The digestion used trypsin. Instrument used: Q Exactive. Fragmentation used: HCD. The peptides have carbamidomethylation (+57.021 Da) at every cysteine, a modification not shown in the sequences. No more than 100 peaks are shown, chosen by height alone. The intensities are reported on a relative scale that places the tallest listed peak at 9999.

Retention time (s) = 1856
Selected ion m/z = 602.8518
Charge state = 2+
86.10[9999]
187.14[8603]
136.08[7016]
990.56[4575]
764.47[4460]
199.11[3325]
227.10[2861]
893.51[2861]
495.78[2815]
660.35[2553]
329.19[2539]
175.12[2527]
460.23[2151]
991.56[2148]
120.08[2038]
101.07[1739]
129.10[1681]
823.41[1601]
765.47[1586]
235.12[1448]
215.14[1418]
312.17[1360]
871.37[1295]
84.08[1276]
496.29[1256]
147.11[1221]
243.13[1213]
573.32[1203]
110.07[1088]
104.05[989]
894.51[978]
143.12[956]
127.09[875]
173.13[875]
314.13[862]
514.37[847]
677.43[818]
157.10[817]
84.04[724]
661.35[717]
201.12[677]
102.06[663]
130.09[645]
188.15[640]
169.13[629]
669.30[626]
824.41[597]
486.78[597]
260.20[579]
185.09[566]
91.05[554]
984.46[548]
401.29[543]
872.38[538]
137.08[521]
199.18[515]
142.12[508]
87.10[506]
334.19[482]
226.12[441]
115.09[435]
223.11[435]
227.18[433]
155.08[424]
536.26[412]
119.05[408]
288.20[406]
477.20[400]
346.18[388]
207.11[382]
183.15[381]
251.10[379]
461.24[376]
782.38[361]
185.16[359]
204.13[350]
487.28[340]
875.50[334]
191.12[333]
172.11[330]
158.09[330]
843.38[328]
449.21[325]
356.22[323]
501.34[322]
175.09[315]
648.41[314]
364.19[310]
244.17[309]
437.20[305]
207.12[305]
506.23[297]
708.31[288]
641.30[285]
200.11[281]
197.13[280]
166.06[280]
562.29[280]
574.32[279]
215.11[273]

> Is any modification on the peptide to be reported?
No, nothing to report.

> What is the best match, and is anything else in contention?
  TIPESYILLR - 0.99

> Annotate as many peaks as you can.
[(84.04, "imm. E-H2O"), (86.10, "imm. L/I"), (87.10, "imm. L/I M+1"), (102.06, "imm. E"), (136.08, "imm. Y"), (137.08, "imm. Y M+1"), (158.09, "y1-NH3"), (175.12, "y1"), (187.14, "a2"), (188.15, "a2 M+1"), (197.13, "b2-H2O"), (199.11, "int(PE-CO)"), (199.18, "int(IL-CO)"), (200.11, "int(PE-CO) M+1"), (215.14, "b2"), (223.11, "int(SY-CO)"), (227.10, "int(PE)"), (227.18, "int(IL)"), (251.10, "int(SY)"), (288.20, "y2"), (314.13, "int(PES)"), (346.18, "int(SYI-H2O)"), (364.19, "int(SYI)"), (401.29, "y3"), (477.20, "int(PESY)"), (486.78, "y8-H2O^2+"), (487.28, "y8-H2O^2+ M+1"), (495.78, "y8^2+"), (496.29, "y8^2+ M+1"), (514.37, "y4"), (677.43, "y5"), (764.47, "y6"), (765.47, "y6 M+1"), (875.50, "y7-H2O"), (893.51, "y7"), (894.51, "y7 M+1"), (990.56, "y8"), (991.56, "y8 M+1")]